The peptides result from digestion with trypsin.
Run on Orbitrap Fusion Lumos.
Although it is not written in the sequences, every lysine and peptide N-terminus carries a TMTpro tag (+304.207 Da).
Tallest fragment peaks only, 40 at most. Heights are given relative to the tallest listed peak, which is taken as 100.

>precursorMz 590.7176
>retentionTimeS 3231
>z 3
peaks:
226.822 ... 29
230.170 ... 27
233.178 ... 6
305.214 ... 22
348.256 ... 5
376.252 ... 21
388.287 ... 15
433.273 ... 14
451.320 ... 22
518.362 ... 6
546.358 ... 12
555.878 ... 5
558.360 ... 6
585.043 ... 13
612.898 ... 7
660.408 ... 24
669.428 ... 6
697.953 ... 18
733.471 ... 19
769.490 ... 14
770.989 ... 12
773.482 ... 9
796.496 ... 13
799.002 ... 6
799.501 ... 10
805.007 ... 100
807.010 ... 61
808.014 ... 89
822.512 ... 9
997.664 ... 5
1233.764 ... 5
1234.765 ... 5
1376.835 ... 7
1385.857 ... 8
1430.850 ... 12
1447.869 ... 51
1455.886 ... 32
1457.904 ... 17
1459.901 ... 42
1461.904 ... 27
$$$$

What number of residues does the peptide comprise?
8 residues long.

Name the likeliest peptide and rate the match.
AGINLNKK
Match probability: 99%

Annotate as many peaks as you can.
tag ion (305.214), a1 (348.256), b1 (376.252), b2 (433.273), y1 (451.320), a3 (518.362), b3 (546.358), y4²⁺ (555.878), p-NH3³⁺ (585.043), y5²⁺ (612.898), y7²⁺ (697.953), b5 (773.482), y3 (997.664)